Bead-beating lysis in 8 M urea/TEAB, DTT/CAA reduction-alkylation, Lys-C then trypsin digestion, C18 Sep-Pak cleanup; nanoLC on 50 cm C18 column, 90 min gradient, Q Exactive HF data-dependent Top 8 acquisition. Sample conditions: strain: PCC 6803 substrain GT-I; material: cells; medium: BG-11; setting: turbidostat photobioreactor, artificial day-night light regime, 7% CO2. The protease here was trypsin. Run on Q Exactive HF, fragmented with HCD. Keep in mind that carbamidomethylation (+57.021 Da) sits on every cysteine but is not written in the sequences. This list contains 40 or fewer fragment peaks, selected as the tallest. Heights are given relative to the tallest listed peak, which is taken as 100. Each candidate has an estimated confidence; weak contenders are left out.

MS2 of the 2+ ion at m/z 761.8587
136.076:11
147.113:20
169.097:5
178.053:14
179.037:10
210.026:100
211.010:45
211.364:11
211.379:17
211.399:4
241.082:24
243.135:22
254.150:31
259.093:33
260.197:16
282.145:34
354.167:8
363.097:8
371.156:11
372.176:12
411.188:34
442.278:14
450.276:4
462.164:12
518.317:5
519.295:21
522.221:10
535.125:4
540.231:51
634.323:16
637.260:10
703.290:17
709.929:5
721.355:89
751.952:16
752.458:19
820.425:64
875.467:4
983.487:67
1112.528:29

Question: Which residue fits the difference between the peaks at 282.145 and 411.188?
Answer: They sit 129.043 apart, and that matches glutamate (E) (residue mass 129.043).

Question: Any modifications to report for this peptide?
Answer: Yes. The peptide carries the following: cyclisation to pyroglutamate on the N-terminus.

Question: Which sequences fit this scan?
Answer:
1. [Gln->pyro-Glu]-QGLEEYVSDCVIK | 99%

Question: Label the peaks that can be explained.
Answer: 136.076 is imm. Y, 147.113 is y1, 241.082 is internal EE-H2O, 243.135 is internal LE, 254.150 is a3, 259.093 is internal EE, 260.197 is y2, 282.145 is b3, 354.167 is internal LEE-H2O, 363.097 is internal SDC, 372.176 is internal LEE, 411.188 is b4, 462.164 is internal VSDC, 519.295 is y4, 522.221 is b5-H2O, 540.231 is b5, 634.323 is y5, 703.290 is b6, 721.355 is y6, 820.425 is y7, 983.487 is y8, 1112.528 is y9

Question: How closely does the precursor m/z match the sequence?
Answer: The error is +0.5 ppm relative to the theoretical m/z of 761.8583.

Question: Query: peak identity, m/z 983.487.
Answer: The ion observed at m/z 983.487 is y8. It represents the last 8 residues (YVSDCVIK), charge 1+.

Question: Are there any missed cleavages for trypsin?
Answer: Missed cleavages: none.

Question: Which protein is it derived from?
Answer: Circadian clock protein KaiC2 (kaiC2, P73860), residues 184 to 196.